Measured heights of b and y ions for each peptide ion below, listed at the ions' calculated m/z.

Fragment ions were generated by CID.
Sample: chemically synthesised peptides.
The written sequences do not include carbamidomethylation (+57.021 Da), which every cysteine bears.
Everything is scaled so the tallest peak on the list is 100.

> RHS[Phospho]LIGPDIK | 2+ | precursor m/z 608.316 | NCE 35
<pre>
  260.197 [78] [y2]
  294.167 [42] [b2]
  375.224 [1] [y3]
  378.237 [1] [y7++]
  461.166 [3] [b3]
  472.277 [16] [y4]
  478.721 [23] [b8++]
  529.298 [44] [y5]
  530.265 [10] [y9++]
  535.263 [12] [b9++]
  574.250 [1] [b4]
  642.382 [15] [y6]
  687.334 [40] [b5]
  744.355 [9] [b6]
  755.466 [22] [y7]
  841.408 [2] [b7]
  922.465 [32] [y8]
  956.435 [100] [b8]
  1059.523 [2] [y9]
  1069.519 [13] [b9]
</pre>

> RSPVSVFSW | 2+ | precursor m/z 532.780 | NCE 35
<pre>
  205.097 [56] [y1]
  220.634 [1] [b4++]
  244.140 [4] [b2]
  292.129 [76] [y2]
  387.219 [6] [b7++]
  430.735 [26] [b8++]
  439.198 [71] [y3]
  440.262 [41] [b4]
  527.294 [4] [b5]
  625.298 [17] [y5]
  626.362 [95] [b6]
  773.430 [97] [b7]
  821.419 [4] [y7]
  860.462 [100] [b8]
</pre>

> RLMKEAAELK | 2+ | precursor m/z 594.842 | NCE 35
<pre>
  260.197 [2] [y2]
  270.192 [40] [b2]
  365.207 [3] [b6++]
  401.233 [2] [b3]
  460.277 [13] [y4]
  465.247 [3] [b8++]
  521.789 [3] [b9++]
  529.328 [1] [b4]
  531.314 [1] [y5]
  658.370 [5] [b5]
  660.356 [1] [y6]
  788.451 [8] [y7]
  919.492 [100] [y8]
  929.487 [5] [b8]
  1042.571 [9] [b9]
</pre>

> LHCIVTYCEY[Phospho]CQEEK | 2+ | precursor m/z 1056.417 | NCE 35
<pre>
  405.198 [2] [y3]
  411.181 [22] [b3]
  524.265 [17] [b4]
  533.257 [5] [y4]
  588.762 [2] [b9++]
  613.199 [2] [y8++]
  623.333 [38] [b5]
  693.287 [13] [y5]
  694.730 [4] [y9++]
  710.277 [1] [b10++]
  724.381 [16] [b6]
  745.254 [1] [y10++]
  790.293 [2] [b11++]
  794.788 [3] [y11++]
  851.330 [2] [y12++]
  854.322 [1] [b12++]
  887.444 [34] [b7]
  918.843 [3] [b13++]
  931.346 [16] [y13++]
  936.317 [21] [y6]
  983.365 [11] [b14++]
  999.875 [16] [y14++]
  1047.475 [35] [b8]
  1065.359 [3] [y7]
  1176.518 [9] [b9]
  1225.390 [49] [y8]
  1388.453 [58] [y9]
  1419.547 [9] [b10]
  1489.501 [100] [y10]
  1579.578 [2] [b11]
  1588.570 [41] [y11]
  1701.654 [14] [y12]
  1707.636 [4] [b12]
  1836.679 [7] [b13]
  1861.684 [19] [y13]
  1965.722 [2] [b14]
</pre>

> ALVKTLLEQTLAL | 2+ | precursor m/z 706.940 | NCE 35
<pre>
  284.197 [1] [b3]
  316.223 [1] [y3]
  412.292 [2] [b4]
  417.271 [3] [y4]
  498.808 [1] [b9++]
  513.340 [5] [b5]
  545.329 [10] [y5]
  549.332 [15] [b10++]
  565.345 [2] [y10++]
  605.874 [34] [b11++]
  614.879 [5] [y11++]
  626.424 [14] [b6]
  641.392 [100] [b12++]
  674.372 [23] [y6]
  739.508 [24] [b7]
  787.456 [9] [y7]
  868.550 [16] [b8]
  996.609 [8] [b9]
  1001.588 [2] [y9]
  1097.656 [8] [b10]
  1129.683 [1] [y10]
  1210.741 [10] [b11]
</pre>

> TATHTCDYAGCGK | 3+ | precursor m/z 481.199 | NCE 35
<pre>
  173.092 [7] [b2]
  246.615 [5] [y5++]
  328.147 [7] [y6++]
  336.642 [2] [b6++]
  364.165 [2] [y3]
  385.661 [4] [y7++]
  394.156 [15] [b7++]
  411.199 [2] [b4]
  421.186 [47] [y4]
  465.676 [4] [y8++]
  475.687 [19] [b8++]
  492.223 [52] [y5]
  511.206 [15] [b9++]
  512.246 [2] [b5]
  516.200 [5] [y9++]
  584.729 [1] [y10++]
  635.253 [100] [y11++]
  648.243 [1] [b12++]
  655.287 [12] [y6]
  670.772 [12] [y12++]
  672.277 [4] [b6]
  770.314 [6] [y7]
  787.304 [11] [b7]
  950.367 [3] [b8]
</pre>

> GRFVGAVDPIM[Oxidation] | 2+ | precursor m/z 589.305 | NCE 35
<pre>
  166.053 [3] [y1]
  214.130 [1] [b2]
  279.137 [6] [y2]
  361.198 [2] [b3]
  376.190 [86] [y3]
  450.240 [5] [b9++]
  460.267 [16] [b4]
  491.217 [90] [y4]
  506.782 [10] [b10++]
  517.288 [6] [b5]
  560.795 [13] [y10++]
  661.323 [4] [y6]
  687.394 [100] [b7]
  718.344 [14] [y7]
  802.421 [98] [b8]
  817.412 [3] [y8]
  899.473 [3] [b9]
  964.481 [2] [y9]
  1012.557 [74] [b10]
</pre>

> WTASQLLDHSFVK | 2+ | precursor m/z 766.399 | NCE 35
<pre>
  246.181 [14] [y2]
  288.134 [19] [b2]
  359.171 [5] [b3]
  393.250 [14] [y3]
  446.203 [5] [b4]
  479.771 [2] [y8++]
  480.282 [38] [y4]
  543.801 [12] [y9++]
  570.278 [7] [b10++]
  574.262 [10] [b5]
  587.317 [17] [y10++]
  617.341 [86] [y5]
  622.835 [69] [y11++]
  643.812 [10] [b11++]
  673.359 [88] [y12++]
  687.346 [17] [b6]
  693.346 [21] [b12++]
  732.367 [86] [y6]
  800.430 [14] [b7]
  845.452 [95] [y7]
  915.457 [38] [b8]
  958.536 [100] [y8]
  1052.516 [24] [b9]
  1086.594 [29] [y9]
  1139.548 [17] [b10]
  1173.626 [69] [y10]
  1244.663 [52] [y11]
  1286.616 [31] [b11]
  1345.711 [5] [y12]
  1385.685 [52] [b12]
</pre>

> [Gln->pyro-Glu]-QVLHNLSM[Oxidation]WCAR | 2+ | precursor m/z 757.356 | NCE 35
<pre>
  246.156 [4] [y2]
  324.192 [1] [b3]
  388.208 [2] [b7++]
  406.187 [18] [y3]
  413.670 [2] [y6++]
  461.251 [45] [b4]
  470.212 [3] [y7++]
  527.234 [3] [y8++]
  554.766 [3] [b9++]
  575.294 [72] [b5]
  592.266 [33] [y4]
  595.763 [97] [y9++]
  634.781 [6] [b10++]
  652.305 [28] [y10++]
  670.300 [4] [b11++]
  688.378 [62] [b6]
  701.840 [4] [y11++]
  739.301 [83] [y5]
  775.410 [9] [b7]
  826.333 [89] [y6]
  922.445 [13] [b8]
  939.418 [53] [y7]
  1053.460 [100] [y8]
  1108.524 [9] [b9]
  1190.519 [4] [y9]
  1268.555 [7] [b10]
  1339.592 [12] [b11]
</pre>

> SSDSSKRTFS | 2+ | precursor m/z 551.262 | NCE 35
<pre>
  175.071 [5] [b2]
  253.118 [4] [y2]
  290.098 [14] [b3]
  354.166 [7] [y3]
  363.201 [7] [y6++]
  374.683 [4] [b7++]
  377.130 [7] [b4]
  406.717 [52] [y7++]
  425.207 [5] [b8++]
  464.162 [41] [b5]
  498.741 [100] [b9++]
  507.746 [62] [y9++]
  510.267 [39] [y4]
  592.257 [2] [b6]
  638.362 [18] [y5]
  725.394 [25] [y6]
  748.358 [9] [b7]
  812.426 [27] [y7]
  849.406 [9] [b8]
  927.453 [9] [y8]
</pre>

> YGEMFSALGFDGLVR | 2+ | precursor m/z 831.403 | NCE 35
<pre>
  274.187 [2] [y2]
  350.135 [7] [b3]
  387.271 [1] [y3]
  444.293 [11] [y4]
  481.175 [5] [b4]
  559.320 [14] [y5]
  628.244 [7] [b5]
  656.840 [1] [y12++]
  706.388 [20] [y6]
  715.276 [3] [b6]
  749.872 [2] [y14++]
  763.410 [100] [y7]
  786.313 [11] [b7]
  876.494 [41] [y8]
  899.397 [22] [b8]
  947.531 [24] [y9]
  956.418 [6] [b9]
  1034.563 [52] [y10]
  1103.487 [5] [b10]
  1181.631 [26] [y11]
  1218.514 [6] [b11]
  1312.672 [6] [y12]
  1388.619 [3] [b13]
  1487.688 [3] [b14]
</pre>

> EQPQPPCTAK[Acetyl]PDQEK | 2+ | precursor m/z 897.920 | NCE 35
<pre>
  404.214 [1] [y3]
  483.220 [4] [b4]
  580.273 [2] [b5]
  616.294 [33] [y5]
  656.814 [64] [y11++]
  760.346 [3] [b13++]
  769.369 [100] [y13++]
  786.399 [10] [y6]
  833.399 [2] [y14++]
  857.436 [3] [y7]
  958.484 [3] [y8]
  1009.441 [2] [b9]
  1118.515 [1] [y9]
  1179.546 [9] [b10]
  1215.567 [4] [y10]
  1312.620 [56] [y11]
  1391.626 [1] [b12]
  1537.732 [4] [y13]
</pre>

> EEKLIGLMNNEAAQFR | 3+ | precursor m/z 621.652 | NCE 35
<pre>
  225.627 [1] [y3++]
  261.145 [1] [y4++]
  296.664 [3] [y5++]
  322.187 [29] [y2]
  361.185 [2] [y6++]
  387.187 [2] [b3]
  392.234 [2] [b7++]
  418.206 [6] [y7++]
  450.246 [33] [y3]
  457.754 [5] [b8++]
  475.228 [24] [y8++]
  500.271 [5] [b4]
  514.776 [4] [b9++]
  521.283 [64] [y4]
  540.748 [88] [y9++]
  571.797 [7] [b10++]
  592.320 [100] [y5]
  597.290 [13] [y10++]
  613.356 [22] [b5]
  625.801 [1] [y11++]
  636.319 [16] [b11++]
  670.377 [2] [b6]
  671.837 [15] [b12++]
  682.343 [17] [y12++]
  707.356 [11] [b13++]
  721.363 [22] [y6]
  738.885 [3] [y13++]
  771.385 [11] [b14++]
  783.461 [18] [b7]
  802.932 [3] [y14++]
  835.406 [16] [y7]
  844.919 [3] [b15++]
  867.454 [9] [y15++]
  914.502 [9] [b8]
  949.449 [16] [y8]
  1028.544 [3] [b9]
  1080.489 [3] [y9]
</pre>